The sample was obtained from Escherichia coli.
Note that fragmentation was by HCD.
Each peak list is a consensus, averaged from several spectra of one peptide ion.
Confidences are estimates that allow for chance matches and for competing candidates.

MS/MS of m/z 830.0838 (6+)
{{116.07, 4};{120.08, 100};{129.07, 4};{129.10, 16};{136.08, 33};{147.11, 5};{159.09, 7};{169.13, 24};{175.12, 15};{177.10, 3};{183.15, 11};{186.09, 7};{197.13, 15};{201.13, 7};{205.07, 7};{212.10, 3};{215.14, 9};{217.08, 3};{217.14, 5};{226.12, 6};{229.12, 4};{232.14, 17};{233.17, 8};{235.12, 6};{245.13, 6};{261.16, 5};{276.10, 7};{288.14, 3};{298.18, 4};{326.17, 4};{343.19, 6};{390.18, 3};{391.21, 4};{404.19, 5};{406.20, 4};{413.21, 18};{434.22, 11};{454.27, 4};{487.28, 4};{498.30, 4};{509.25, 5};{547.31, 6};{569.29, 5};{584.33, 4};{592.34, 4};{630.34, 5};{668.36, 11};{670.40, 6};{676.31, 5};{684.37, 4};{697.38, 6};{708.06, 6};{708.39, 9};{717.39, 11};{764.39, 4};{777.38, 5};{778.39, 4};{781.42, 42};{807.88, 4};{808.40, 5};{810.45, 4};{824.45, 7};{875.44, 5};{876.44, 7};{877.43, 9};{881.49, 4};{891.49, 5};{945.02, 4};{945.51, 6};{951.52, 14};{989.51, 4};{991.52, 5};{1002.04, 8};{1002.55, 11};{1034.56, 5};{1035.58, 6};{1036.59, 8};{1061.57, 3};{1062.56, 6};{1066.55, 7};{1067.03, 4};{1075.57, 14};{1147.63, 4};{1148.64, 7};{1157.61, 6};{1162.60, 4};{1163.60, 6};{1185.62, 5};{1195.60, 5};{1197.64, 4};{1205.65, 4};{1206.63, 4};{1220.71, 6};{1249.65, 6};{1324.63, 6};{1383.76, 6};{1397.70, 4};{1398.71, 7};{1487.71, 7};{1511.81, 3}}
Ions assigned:
ion	m/z
y1	175.12
y4	434.22
y5	547.31
y6	684.37
y7	781.42
y7++	391.21
y9	951.52
y10	1066.55
y11	1195.60
y12	1324.63
y13	1487.71
y21+++	777.38
b2	343.19
b4	569.29
b5	697.38
b7++	454.27
b9++	592.34
b14++	824.45
b16++	945.02
b16+++	630.34
b17++	1002.55
b19++	1157.61
b30+++	1163.60
y7-NH3	764.39
int GA	129.07
int PV-CO	169.13
int GQ	186.09
int PV	197.13
int VT	201.13
int TD	217.08
int DI	229.12
int FI-CO	233.17
int PH	235.12
int FI	261.16
int PVT	298.18
int GQFG	390.18
int IYE	406.20
int PVTD	413.21
immonium F	120.08
immonium Y	136.08
immonium W	159.09
b16++ 13C	945.51
Possible sequences:
- RWPEKPIYLGAQAHLQN[Deamidated]FYGQFGFIPVTDIYEEDGIPHIGMAR [strong, 85%]
Mods: deamidation on N17; Calculated mass: 4974.4592 Da; Intensity explained: 56%; Stretches of unproven order: R1-W2, P3-E4, P6-I7, Y8-L9, G10-H14, L15-Q16, F18-Y19, G20-F22, G23-I30, G35-I36, G40-A42